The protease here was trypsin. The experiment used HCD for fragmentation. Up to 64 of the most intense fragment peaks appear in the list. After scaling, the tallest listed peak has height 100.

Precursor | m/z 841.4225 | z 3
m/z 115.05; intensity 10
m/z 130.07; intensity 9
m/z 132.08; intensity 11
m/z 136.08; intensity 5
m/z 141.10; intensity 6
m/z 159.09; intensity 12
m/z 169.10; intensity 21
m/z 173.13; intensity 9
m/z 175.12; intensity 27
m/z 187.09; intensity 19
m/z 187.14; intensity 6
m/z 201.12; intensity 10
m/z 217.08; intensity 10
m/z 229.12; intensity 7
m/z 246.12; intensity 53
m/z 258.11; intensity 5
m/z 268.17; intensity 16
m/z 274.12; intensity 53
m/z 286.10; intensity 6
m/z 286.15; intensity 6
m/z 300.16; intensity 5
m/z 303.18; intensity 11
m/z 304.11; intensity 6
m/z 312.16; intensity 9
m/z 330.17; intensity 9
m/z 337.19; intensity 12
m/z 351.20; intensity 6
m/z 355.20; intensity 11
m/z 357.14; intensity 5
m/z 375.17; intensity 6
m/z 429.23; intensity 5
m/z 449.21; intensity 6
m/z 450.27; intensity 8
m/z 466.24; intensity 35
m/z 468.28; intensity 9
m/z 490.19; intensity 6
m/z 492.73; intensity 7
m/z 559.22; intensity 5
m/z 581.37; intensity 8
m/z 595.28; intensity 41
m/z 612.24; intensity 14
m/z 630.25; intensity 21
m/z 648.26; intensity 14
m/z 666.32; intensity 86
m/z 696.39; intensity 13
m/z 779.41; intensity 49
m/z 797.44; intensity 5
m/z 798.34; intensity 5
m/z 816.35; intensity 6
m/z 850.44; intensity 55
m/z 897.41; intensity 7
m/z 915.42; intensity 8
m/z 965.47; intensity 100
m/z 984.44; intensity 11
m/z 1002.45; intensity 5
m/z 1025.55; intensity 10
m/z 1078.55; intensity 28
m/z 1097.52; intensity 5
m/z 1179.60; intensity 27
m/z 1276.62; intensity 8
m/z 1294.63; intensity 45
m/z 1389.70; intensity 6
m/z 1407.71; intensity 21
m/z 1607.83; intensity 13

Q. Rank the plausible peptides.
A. SWTDSAPAVSLLDTLDALAEYQR
Reliability: 0.99

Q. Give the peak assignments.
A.
* 175.12 = y_1
* 303.18 = y_2
* 466.24 = y_3
* 595.28 = y_4
* 666.32 = y_5
* 779.41 = y_6
* 850.44 = y_7
* 965.47 = y_8
* 1078.55 = y_9
* 1179.60 = y_10
* 1294.63 = y_11
* 1407.71 = y_12
* 1607.83 = y_14
* 274.12 = b_2
* 375.17 = b_3
* 490.19 = b_4
* 648.26 = b_6
* 816.35 = b_8
* 915.42 = b_9
* 1002.45 = b_10
* 286.15 = y_2-NH3
* 449.21 = y_3-NH3
* 1276.62 = y_11-H2O
* 1389.70 = y_12-H2O
* 559.22 = b_5-H2O
* 630.25 = b_6-H2O
* 798.34 = b_8-H2O
* 897.41 = b_9-H2O
* 984.44 = b_10-H2O
* 1097.52 = b_11-H2O
* 246.12 = a_2
* 141.10 = int. AP-CO
* 169.10 = int. AP
* 173.13 = int. SL-CO
* 201.12 = int. SL
* 217.08 = int. TD
* 229.12 = int. LD
* 268.17 = int. PAV
* 286.10 = int. TDS-H2O
* 300.16 = int. LDA
* 304.11 = int. TDS
* 312.16 = int. LDT-H2O
* 330.17 = int. LDT
* 355.20 = int. PAVS
* 429.23 = int. SLLD
* 468.28 = int. PAVSL
* 581.37 = int. PAVSLL
* 136.08 = imm(Y)
* 159.09 = imm(W)